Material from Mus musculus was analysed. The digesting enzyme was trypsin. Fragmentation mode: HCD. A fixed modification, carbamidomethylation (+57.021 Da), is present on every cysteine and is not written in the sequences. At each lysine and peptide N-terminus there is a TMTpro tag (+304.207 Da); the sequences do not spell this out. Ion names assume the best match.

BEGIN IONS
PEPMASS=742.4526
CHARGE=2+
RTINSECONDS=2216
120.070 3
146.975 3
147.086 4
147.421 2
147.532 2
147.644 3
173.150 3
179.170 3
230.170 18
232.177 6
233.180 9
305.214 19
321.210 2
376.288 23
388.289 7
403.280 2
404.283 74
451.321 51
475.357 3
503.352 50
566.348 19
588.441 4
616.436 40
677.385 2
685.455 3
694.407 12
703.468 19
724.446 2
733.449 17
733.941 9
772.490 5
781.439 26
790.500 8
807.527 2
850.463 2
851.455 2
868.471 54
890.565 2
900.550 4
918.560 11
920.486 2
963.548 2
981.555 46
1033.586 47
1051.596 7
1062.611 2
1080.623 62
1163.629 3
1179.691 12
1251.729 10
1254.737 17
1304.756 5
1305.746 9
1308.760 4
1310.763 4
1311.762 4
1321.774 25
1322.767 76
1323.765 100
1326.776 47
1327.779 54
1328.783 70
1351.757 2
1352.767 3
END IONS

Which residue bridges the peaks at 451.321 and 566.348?
A difference of 115.027 is observed; it matches aspartate (D), residue mass 115.027.

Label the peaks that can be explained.
| m/z | ion |
|---|---|
| 451.32 | y1 +K |
| 566.35 | y2 +D |
| 694.41 | y3 +Q |
| 781.44 | y4 +S |
| 868.47 | y5 +S |
| 981.56 | y6 +L |
| 1080.62 | y7 +V |
| 404.28 | b1 +V |
| 503.35 | b2 +V |
| 616.44 | b3 +L |
| 703.47 | b4 +S |
| 790.50 | b5 +S |
| 918.56 | b6 +Q |
| 1033.59 | b7 +D |
| 677.39 | y3-NH3 |
| 850.46 | y5-H2O |
| 963.55 | y6-H2O |
| 1062.61 | y7-H2O |
| 685.46 | b4-H2O |
| 772.49 | b5-H2O |
| 900.55 | b6-H2O |
| 376.29 | a1 |
| 475.36 | a2 |
| 588.44 | a3 |
| 890.57 | a6 |
| 733.45 | prec-H2O++ |
| 733.94 | prec-NH3++ |
| 305.21 | intact tag |

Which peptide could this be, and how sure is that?
#1 VVLSSQDK (prob. 0.99)

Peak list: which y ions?
y1, y2, y3, y4, y5, y6 and y7.

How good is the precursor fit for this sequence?
Using the theoretical m/z of 742.4524, one obtains an error of +0.2 ppm.

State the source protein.
BOS complex subunit NOMO1 (Nomo1, Q6GQT9), residues 423 to 430.

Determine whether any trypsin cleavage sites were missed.
Missed sites: 0.